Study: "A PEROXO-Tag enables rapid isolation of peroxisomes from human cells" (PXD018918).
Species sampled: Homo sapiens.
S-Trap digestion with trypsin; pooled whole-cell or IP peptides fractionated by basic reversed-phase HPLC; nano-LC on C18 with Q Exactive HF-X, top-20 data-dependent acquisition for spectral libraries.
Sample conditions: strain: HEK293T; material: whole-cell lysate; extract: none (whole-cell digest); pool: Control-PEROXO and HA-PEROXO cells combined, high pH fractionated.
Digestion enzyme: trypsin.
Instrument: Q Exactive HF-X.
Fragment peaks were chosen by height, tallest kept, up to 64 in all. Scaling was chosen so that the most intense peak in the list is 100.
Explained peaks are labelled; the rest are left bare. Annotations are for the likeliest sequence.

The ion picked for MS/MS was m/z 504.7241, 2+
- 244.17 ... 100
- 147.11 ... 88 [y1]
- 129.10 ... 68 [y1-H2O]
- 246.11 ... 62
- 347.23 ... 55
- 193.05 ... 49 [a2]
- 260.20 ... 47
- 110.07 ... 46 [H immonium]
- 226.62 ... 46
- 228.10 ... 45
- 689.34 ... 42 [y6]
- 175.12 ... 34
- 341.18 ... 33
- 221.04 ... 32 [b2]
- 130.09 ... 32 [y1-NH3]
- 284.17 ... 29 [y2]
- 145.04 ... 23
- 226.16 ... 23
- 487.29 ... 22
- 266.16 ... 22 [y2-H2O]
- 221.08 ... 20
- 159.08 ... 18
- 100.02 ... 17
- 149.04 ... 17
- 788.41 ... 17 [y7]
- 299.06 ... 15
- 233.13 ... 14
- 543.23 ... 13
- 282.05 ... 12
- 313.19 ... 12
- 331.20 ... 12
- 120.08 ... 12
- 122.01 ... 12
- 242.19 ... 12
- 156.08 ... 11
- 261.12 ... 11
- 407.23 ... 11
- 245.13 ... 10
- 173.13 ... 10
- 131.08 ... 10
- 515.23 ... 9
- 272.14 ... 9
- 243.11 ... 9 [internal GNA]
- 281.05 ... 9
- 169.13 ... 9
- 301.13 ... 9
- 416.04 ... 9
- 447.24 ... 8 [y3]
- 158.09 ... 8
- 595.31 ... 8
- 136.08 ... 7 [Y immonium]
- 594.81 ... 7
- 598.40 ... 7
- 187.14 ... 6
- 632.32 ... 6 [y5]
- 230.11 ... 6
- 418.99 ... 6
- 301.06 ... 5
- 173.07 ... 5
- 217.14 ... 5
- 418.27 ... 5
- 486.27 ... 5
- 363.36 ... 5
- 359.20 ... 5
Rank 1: AC(+45.99)VGNAYHK
Conf.: near certain, 99%
Alternatives: n/a
Modified residues: methylthio (MMTS) blocking on C2
Elemental formula: C42H65N13O12S2
Theoretical neutral mass: 1007.4317 Da
Mass error: +1.9 ppm
Share of listed intensity explained: 34%
Bonds covered: 6 of 8
Species: Homo sapiens
Stretches of unproven order: A1-C2, N5-A6